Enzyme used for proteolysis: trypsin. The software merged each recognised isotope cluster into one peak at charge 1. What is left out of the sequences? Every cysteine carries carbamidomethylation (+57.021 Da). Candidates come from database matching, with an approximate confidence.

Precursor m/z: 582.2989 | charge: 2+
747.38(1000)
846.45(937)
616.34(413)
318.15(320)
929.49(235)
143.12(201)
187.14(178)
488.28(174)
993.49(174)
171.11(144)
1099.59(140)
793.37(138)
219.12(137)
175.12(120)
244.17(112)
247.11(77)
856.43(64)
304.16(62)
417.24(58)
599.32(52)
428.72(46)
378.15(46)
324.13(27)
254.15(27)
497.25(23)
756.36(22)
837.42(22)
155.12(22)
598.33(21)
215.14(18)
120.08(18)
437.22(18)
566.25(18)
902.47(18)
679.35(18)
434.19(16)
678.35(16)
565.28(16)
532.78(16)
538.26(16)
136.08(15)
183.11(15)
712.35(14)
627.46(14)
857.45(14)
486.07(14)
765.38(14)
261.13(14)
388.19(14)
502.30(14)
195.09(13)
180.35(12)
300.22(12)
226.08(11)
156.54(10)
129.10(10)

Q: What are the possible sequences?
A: GLM[Oxidation]VMQALER
Confidence in the match: very high, 99%

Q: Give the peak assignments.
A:
175.12 → y1
304.16 → y2
417.24 → y3
488.28 → y4
616.34 → y5
747.38 → y6
846.45 → y7
993.49 → y8
497.25 → y8^2
171.11 → b2
318.15 → b3
598.33 → y5-18
599.32 → y5-17
929.49 → y8-64
254.15 → b3-64
143.12 → a2
219.12 → internal M[Oxidation]V-28
247.11 → internal M[Oxidation]V
261.13 → internal LM[Oxidation]
378.15 → internal M[Oxidation]VM